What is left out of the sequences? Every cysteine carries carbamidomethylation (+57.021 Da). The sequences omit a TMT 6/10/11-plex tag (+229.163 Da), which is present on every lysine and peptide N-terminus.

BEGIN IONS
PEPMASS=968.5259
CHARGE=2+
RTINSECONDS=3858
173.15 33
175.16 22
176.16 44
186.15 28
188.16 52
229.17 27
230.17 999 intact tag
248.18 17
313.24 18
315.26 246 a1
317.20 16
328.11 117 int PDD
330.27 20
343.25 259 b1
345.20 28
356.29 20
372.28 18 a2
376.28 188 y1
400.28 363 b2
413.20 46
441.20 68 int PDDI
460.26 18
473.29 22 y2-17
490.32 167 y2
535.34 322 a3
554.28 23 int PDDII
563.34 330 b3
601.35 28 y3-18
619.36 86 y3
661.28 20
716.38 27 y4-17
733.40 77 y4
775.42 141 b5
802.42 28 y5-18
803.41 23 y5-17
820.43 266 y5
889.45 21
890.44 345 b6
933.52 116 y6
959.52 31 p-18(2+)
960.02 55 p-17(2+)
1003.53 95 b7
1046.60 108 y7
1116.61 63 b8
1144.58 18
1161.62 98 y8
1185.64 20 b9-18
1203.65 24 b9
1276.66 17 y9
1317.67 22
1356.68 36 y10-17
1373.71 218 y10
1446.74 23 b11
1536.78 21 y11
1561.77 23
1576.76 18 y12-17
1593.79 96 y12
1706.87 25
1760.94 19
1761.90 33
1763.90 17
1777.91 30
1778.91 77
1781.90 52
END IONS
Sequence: IGYPDDIISNENK (firm, 99%)
Molecular formula: C80[13C]8H140N18[15N]2O28 | Error: +0.9 ppm | Share of listed intensity explained: 87% | Source protein: Neprilysin (Mme, Q61391) | Position in protein: 480-492

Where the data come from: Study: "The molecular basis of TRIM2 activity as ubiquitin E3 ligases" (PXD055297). Organisms in this study: Homo sapiens and Mus musculus. Sample details: method: TMT isobaric labelling, high pH reversed-phase fractionation, nanoLC-MS/MS DDA; fraction: fraction 11. The enzyme used for digestion was trypsin. Ion dissociation was performed by HCD.